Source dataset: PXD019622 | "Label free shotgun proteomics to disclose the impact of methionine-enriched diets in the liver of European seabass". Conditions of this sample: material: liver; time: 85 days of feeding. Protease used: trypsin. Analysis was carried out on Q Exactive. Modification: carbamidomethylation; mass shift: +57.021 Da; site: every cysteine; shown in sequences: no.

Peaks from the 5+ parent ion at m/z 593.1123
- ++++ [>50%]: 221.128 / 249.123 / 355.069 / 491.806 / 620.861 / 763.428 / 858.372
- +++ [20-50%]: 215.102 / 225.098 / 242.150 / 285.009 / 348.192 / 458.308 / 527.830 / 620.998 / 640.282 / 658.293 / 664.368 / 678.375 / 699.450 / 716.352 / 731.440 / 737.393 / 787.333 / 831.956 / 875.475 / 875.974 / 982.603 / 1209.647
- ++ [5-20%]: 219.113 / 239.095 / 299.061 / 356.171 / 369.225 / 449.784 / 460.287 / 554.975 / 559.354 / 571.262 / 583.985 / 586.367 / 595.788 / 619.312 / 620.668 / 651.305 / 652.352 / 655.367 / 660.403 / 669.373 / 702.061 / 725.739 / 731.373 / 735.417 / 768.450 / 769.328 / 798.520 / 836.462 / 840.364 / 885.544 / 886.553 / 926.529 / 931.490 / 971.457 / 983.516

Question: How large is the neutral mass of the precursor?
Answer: The calculation (m/z − 1.00728) × 5 returns 2960.525 Da.

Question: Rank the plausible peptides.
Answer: FAHTNSEALLQSHGIDGEGVILFRPPR
ID confidence: 99%

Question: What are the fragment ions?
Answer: 763.43 is y14(2+), 620.86 is y11(2+), 858.37 is b8, 875.97 is y16(2+) 13C, 664.37 is y18(3+), 831.96 is y15(2+), 678.38 is y12(2+), 787.33 is b7, 658.29 is b6, 875.48 is y16(2+), 640.28 is b6-18, 527.83 is y9(2+), 356.17 is b3, 554.98 is y15(3+), 971.46 is b9, 702.06 is y19(3+), 369.23 is y3, 768.45 is y6-17, 769.33 is b7-18, 840.36 is b8-18, 571.26 is b5, 655.37 is y5-17, 725.74 is y20(3+), 449.78 is y7(2+), 583.99 is y16(3+), 219.11 is b2, 669.37 is y12-18(2+)

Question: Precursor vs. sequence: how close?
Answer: Calculated m/z: 593.1124; error: -0.2 ppm.

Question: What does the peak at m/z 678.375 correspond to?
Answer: m/z 678.375 corresponds to y12(2+), i.e. the last 12 residues (DGEGVILFRPPR), charge 2+.

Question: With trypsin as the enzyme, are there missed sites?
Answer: No, none.